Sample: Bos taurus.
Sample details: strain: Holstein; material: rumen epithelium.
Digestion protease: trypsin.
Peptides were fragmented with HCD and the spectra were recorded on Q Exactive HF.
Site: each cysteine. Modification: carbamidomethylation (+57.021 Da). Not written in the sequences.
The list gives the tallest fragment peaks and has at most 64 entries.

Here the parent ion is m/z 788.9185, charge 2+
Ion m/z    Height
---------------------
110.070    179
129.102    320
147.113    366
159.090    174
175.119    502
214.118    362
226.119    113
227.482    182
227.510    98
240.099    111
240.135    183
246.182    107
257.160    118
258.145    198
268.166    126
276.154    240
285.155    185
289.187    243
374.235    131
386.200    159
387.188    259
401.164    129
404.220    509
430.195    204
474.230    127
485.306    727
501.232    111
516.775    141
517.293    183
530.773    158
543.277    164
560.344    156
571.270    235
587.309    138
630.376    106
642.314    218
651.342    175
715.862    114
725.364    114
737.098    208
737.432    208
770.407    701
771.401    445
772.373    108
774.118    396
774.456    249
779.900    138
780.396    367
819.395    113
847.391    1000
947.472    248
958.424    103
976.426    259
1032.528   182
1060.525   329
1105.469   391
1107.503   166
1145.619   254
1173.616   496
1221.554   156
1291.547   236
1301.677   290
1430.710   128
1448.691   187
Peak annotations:
  129.102 y1-H2O
  147.113 y1
  258.145 y2-H2O
  276.154 y2
  386.200 y3-H2O
  387.188 y3-NH3
  404.220 y3
  474.230 b7^2+
  517.293 y4
  530.773 b8^2+
  587.309 b9^2+
  630.376 y5
  651.342 b10^2+
  715.862 b11^2+
  779.900 p-H2O^2+
  780.396 p-NH3^2+
  819.395 b6
  947.472 b7
  1060.525 b8
  1145.619 a9
  1173.616 b9
  1301.677 b10
  1430.710 b11
Proposed peptides: {"KFREEEQLLQEK": "confident, 98%"}
Mods: none
Mass error: -2.0 ppm
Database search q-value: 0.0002
Source protein: Trichohyalin (TCHH, A0A3Q1LZM5)
Location: 962-973
Organism: Bos taurus
Neutral mass: 1575.822 Da
Order not fixed by the main ion series: K1-E6